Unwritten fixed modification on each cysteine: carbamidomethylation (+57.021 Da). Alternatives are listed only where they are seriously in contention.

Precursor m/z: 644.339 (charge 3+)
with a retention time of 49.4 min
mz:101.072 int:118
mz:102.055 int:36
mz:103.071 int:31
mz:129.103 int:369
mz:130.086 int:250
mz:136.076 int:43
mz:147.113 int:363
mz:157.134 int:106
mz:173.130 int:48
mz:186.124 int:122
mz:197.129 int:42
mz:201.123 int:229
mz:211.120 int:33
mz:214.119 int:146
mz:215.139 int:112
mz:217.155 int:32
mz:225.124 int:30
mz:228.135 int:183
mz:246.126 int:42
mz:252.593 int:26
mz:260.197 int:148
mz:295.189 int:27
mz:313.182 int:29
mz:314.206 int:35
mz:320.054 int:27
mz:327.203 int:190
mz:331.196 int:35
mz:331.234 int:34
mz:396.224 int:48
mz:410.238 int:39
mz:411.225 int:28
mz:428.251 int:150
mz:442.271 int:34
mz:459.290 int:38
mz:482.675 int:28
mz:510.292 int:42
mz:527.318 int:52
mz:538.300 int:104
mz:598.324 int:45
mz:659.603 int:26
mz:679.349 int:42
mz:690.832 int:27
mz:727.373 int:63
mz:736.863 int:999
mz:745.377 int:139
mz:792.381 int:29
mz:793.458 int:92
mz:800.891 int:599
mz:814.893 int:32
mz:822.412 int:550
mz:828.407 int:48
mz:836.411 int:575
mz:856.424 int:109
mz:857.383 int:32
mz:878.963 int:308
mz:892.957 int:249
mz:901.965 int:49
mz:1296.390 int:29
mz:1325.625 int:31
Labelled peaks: 147.113 y1; 260.197 y2; 331.234 y3; 459.290 y4; 538.300 y9++; 727.373 b6; 856.424 b7; 679.349 b11++; 736.863 b12++; 800.891 b13++; 836.411 b14++; 892.957 b15++; 129.103 y1-H2O; 130.086 y1-NH3; 314.206 y3-NH3; 211.120 b2-NH3; 792.381 b13-NH3++; 101.072 Imm-Q; 102.055 Imm-E
First choice: ARQLEEELRTMDQALK
Assignment confidence: 99%
Modified residues: none; Calculated mass: 1929.9942 Da; Matched intensity: 56%; Bond coverage: 7 of 15; Measured neutral mass: 1929.995 Da

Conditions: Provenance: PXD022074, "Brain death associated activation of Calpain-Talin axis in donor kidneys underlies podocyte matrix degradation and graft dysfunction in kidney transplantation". organism=Homo sapiens. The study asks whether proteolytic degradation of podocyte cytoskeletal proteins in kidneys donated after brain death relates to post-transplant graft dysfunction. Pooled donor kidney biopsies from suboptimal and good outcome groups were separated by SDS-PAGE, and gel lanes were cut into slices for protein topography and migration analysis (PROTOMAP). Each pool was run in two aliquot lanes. The sample: run type: fraction series; material: kidney cortex biopsy, pooled; fraction: gel slice 16. Cleavage enzyme: trypsin. Instrument of acquisition: Q Exactive HF.